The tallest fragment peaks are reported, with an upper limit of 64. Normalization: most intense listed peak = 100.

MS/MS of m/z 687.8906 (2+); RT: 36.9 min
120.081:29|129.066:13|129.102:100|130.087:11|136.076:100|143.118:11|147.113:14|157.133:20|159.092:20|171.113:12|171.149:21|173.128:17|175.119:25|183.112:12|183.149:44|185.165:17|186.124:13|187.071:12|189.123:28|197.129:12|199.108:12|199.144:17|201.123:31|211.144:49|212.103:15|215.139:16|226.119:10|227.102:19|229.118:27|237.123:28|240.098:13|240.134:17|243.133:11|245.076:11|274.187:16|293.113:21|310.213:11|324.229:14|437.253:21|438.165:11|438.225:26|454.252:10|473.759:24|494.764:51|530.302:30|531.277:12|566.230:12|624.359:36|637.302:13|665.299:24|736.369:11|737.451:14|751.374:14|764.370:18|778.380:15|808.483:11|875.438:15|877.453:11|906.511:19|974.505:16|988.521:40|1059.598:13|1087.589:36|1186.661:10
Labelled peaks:
189.123  y2 +VA
211.144  b2 +LP
324.229  b3 +L
988.521  b11
494.764  b11++
1087.589  b12 +V
1186.661  b13 +V
171.113  y2-H2O
877.453  y10-H2O
183.149  a2
1059.598  a12
310.213  PLV internal
Plausible peptides: {"LPLVGGHEGAGVVVA": "60%"}

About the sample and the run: Conditions of this sample: organism: Alternaria alternata; material: resting conidia. Proteins were digested with trypsin. Tandem mass spectra were obtained on Q Exactive.